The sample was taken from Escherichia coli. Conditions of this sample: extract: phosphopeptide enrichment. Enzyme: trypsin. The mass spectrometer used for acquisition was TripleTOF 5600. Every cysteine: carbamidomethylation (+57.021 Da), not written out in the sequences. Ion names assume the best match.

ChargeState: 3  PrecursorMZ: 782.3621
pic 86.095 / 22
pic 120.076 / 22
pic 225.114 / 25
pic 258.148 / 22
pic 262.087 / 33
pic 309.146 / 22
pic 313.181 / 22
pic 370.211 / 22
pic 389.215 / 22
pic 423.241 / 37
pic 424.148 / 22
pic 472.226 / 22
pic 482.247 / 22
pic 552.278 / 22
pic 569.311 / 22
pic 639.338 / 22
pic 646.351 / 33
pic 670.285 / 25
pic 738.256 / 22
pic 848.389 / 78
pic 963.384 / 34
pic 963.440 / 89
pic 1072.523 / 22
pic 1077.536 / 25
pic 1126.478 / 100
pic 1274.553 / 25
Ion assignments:
y5 646.351
y7 +SD 848.389
y8 +D 963.440
y9 +Y 1126.478
b5 569.311
b9 1072.523
y2-18 258.148
b4-18 423.241
b5-17 552.278
int(NM[+15.9949]) 262.087
int(QQL) 370.211
imm L/I 86.095
Potential peptides: {"QLAQQLNM[+15.9949]EFYDSDQEIEK": 0.90}
Theoretical neutral mass: 2344.0529 Da
Bonds covered: 6 of 18
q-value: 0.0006
Source protein: Shikimate kinase 1 (aroK, P0A6D9)
Protein positions: 23-41
Protein's organism: Escherichia coli
Order taken from the database: Q1-Q5, L6-E9, S13-D14, Q15-K19